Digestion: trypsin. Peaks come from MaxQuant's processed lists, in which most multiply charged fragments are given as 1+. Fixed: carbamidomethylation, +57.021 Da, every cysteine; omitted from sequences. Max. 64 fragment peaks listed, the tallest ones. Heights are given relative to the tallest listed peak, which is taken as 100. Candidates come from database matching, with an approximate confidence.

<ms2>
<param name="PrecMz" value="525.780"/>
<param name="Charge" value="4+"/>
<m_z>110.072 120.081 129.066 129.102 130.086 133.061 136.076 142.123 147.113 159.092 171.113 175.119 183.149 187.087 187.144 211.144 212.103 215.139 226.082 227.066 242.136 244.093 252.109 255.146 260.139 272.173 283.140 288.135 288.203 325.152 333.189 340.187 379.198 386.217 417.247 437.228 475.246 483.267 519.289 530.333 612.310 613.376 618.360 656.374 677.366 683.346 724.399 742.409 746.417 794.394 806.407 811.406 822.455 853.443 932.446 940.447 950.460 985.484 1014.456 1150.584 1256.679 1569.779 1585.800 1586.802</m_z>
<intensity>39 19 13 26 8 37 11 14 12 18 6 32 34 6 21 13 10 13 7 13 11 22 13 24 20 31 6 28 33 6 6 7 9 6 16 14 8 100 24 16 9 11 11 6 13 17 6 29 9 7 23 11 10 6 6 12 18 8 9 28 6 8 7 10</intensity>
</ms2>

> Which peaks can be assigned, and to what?
  175.119 y(1) +R
  272.173 y(2) +P
  386.217 y(3) +N
  483.267 y(4) +P
  242.136 y(4) 2+
  612.310 y(5) +E
  683.346 y(6) +A
  811.406 y(7) +Q
  940.447 y(8) +E
  1150.584 y(10) +PI
  1586.802 y(14)
  215.139 b(2) +IT
  255.146 y(2)-NH3
  1569.779 y(14)-NH3
  187.144 a(2)
  183.149 internal PI-CO
  211.144 internal PI
  212.103 internal PN
  252.109 internal HN
  260.139 internal TW-CO
  288.135 internal TW
  340.187 internal PIE
  437.228 internal WIH
  110.072 imm. H
  159.092 imm. W

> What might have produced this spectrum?
ITWIHNGKPIEQAEPNPR (almost certain)

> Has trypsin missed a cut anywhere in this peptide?
Count: 0.

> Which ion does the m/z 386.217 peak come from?
Peak at m/z 386.217, assigned y(3): the last 3 residues (NPR), charge 1+.

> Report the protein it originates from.
Hemolin (LOC118275568, A0A9R0DWQ6, Spodoptera frugiperda), residues 364 to 381 (not unique: other genes encoding it, 2).